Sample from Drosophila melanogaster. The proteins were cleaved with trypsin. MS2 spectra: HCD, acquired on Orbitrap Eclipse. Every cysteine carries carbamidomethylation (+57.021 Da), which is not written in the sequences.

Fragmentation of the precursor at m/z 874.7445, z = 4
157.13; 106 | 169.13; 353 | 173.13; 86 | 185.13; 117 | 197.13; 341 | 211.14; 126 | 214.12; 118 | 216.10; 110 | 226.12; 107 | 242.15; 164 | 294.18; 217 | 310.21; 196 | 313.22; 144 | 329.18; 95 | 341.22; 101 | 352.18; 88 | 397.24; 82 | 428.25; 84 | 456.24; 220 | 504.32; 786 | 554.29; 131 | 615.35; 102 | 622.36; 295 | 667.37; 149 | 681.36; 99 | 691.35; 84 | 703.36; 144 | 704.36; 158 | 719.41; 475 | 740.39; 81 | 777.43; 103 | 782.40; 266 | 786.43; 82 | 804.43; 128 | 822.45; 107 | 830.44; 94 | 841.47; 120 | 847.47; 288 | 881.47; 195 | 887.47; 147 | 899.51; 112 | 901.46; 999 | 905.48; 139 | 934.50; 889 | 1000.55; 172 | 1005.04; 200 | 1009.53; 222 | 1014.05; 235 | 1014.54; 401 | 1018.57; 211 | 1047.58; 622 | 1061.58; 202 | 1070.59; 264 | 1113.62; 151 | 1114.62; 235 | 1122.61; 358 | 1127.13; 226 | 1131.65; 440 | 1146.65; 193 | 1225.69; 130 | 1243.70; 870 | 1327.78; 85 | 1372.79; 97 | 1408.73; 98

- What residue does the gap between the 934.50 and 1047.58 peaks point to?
  The spacing comes out at 113.08. That corresponds to leucine or isoleucine (L/I), residue mass 113.08.

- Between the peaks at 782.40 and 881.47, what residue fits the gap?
  With a residue mass of 99.07, valine (V) matches the gap of 99.07.

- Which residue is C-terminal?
  Lysine, i.e. K.

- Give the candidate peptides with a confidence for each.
  ALGVDPQTVQIPVIGGHSGVTILPVLSQSQPLFK (confidence 99%)

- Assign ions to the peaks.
  294.18 [y2] | 504.32 [y4] | 719.41 [y6] | 847.47 [y7] | 934.50 [y8] | 1047.58 [y9] | 1146.65 [y10] | 1243.70 [y11] | 622.36 [y11++] | 185.13 [b2] | 242.15 [b3] | 341.22 [b4] | 456.24 [b5] | 681.36 [b7] | 782.40 [b8] | 881.47 [b9] | 1009.53 [b10] | 1122.61 [b11] | 1014.05 [b21++] | 1070.59 [b22++] | 1127.13 [b23++] | 615.35 [y5-NH3] | 830.44 [y7-NH3] | 1225.69 [y11-H2O] | 905.48 [b19-NH3++] | 1005.04 [b21-H2O++] | 1061.58 [b22-H2O++] | 157.13 [a2] | 313.22 [a4] | 428.25 [a5] | 169.13 [internal-PV-CO] | 197.13 [internal-PV] | 211.14 [internal-IP] | 216.10 [internal-SQ] | 226.12 [internal-PQ] | 310.21 [internal-IPV] | 329.18 [internal-QTV] | 397.24 [internal-PVLS] | 554.29 [internal-PQTVQ] | 667.37 [internal-PQTVQI] | 1014.54 [b21++ isotope]

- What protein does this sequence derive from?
  Malate dehydrogenase, mitochondrial (Mdh2, Q9VEB1), residues 184 to 217.

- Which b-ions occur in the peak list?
  b2, b3, b4, b5, b7, b8, b9, b10, b11, b21, b22 and b23.

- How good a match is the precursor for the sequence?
  The m/z should be 874.7448 in theory, so the error is -0.3 ppm.

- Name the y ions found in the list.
  y2, y4, y6, y7, y8, y9, y10 and y11.